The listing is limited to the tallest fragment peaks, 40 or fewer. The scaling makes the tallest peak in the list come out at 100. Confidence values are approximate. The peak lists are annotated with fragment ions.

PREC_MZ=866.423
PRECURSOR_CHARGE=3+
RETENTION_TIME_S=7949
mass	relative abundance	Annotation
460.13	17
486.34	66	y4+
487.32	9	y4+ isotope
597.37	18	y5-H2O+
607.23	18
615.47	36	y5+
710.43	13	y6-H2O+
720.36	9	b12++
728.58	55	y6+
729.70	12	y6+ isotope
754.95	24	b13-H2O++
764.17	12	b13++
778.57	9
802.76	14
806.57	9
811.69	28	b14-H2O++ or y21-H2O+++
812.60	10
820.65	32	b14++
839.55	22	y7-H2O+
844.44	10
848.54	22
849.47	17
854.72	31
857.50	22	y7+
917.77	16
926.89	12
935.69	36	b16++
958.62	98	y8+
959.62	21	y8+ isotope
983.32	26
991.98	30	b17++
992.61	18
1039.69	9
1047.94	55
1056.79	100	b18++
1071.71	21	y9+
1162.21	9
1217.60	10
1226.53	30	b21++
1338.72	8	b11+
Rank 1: FVKDDLNDDFETSLTELEPLEK (confidence 90%)
Modified residues: none; Calculated monoisotopic mass: 2596.2432 Da; Cleavages seen: 9 of 21; Taxon: Staphylococcus aureus; Neutral mass: 2596.247 Da; Order not shown by the fragments: F1-E11, P19-E21

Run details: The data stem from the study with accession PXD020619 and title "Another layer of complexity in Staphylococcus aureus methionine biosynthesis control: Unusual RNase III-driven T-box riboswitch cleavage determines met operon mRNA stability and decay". Sampled organism(s): Staphylococcus aureus subsp. aureus str. Newman. Proteins were digested with trypsin. Fragmented using CID. Fragment tolerance: 0.5 m/z.